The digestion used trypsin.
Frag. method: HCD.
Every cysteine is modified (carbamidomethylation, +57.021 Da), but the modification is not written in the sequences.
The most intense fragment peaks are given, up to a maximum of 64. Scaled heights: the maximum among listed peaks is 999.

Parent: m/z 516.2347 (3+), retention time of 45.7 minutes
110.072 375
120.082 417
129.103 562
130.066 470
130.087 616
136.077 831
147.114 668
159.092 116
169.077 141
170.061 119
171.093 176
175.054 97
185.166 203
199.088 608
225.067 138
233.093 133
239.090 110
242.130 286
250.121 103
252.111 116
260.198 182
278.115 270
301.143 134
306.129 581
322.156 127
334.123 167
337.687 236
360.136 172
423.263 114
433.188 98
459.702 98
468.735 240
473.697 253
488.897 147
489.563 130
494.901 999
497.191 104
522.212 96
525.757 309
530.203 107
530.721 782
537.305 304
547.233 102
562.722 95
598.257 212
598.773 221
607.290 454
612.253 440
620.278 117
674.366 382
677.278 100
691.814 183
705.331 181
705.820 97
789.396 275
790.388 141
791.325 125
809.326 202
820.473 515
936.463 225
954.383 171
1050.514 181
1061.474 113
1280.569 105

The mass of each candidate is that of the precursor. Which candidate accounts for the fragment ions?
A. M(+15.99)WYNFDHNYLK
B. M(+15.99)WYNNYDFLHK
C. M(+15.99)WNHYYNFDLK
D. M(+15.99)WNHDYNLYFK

Answer: A
b and y ions matched in the spectrum: 15 for A, 8 for B, 4 for C and 3 for D.

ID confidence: 0.99
Interpreted peaks: {"147.114": "y1 +K", "260.198": "y2 +L", "423.263": "y3 +Y", "537.305": "y4 +N", "674.366": "y5 +H", "337.687": "y5²⁺", "789.396": "y6 +D", "936.463": "y7 +F", "468.735": "y7²⁺", "1050.514": "y8 +N", "525.757": "y8²⁺", "607.290": "y9²⁺ +Y", "334.123": "b2 +M(+15.99)W", "497.191": "b3 +Y", "562.722": "b8²⁺", "129.103": "y1-H2O", "130.087": "y1-NH3", "598.773": "y9-NH3²⁺", "691.814": "y10-NH3²⁺", "433.188": "b3-CH4SO", "547.233": "b4-CH4SO", "809.326": "b6-CH4SO", "306.129": "a2", "494.901": "p-CH4SO³⁺", "250.121": "int. YN-CO", "252.111": "int. HN", "278.115": "int. YN", "530.203": "int. DHNY", "110.072": "imm(H)", "120.082": "imm(F)", "136.077": "imm(Y)", "159.092": "imm(W)"}